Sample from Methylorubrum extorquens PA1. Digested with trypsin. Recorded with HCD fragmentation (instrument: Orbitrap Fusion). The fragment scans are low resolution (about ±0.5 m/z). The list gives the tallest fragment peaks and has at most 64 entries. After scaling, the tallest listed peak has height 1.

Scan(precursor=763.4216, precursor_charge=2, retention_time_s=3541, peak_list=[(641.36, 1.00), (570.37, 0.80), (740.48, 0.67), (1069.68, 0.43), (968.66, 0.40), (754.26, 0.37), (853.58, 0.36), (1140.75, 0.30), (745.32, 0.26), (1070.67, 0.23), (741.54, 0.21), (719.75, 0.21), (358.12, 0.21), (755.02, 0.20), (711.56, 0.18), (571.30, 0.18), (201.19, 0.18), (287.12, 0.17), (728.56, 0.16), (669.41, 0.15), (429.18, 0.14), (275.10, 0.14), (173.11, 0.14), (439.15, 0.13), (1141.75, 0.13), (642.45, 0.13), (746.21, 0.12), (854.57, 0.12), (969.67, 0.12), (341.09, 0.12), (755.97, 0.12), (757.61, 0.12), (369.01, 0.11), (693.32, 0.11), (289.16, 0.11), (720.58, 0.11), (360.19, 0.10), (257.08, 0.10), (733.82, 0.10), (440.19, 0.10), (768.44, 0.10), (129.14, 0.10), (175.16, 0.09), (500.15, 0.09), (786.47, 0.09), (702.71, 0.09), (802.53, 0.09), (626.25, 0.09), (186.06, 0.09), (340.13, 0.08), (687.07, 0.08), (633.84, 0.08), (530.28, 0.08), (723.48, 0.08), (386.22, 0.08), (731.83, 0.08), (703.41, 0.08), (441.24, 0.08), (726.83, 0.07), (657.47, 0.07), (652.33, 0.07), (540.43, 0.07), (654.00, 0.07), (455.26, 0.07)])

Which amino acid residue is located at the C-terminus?
Arginine (R)

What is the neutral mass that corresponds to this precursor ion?
First m/z − 1.00728, then × 2: 1524.829 Da.

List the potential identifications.
VTGQATDLVAPLAGGR (99%)

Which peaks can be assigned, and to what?
175.16 = y1, 289.16 = y3, 360.19 = y4, 570.37 = y6, 641.36 = y7, 740.48 = y8, 853.58 = y9, 968.66 = y10, 1069.68 = y11, 1140.75 = y12, 201.19 = b2, 386.22 = b4, 786.47 = b8, 455.26 = y5-H2O, 723.48 = y8-NH3, 540.43 = b6-H2O, 768.44 = b8-H2O, 173.11 = a2, 530.28 = a6, 754.26 = p-H2O^2, 571.30 = y6 isotope, 642.45 = y7 isotope, 741.54 = y8 isotope, 854.57 = y9 isotope, 969.67 = y10 isotope, 1070.67 = y11 isotope, 1141.75 = y12 isotope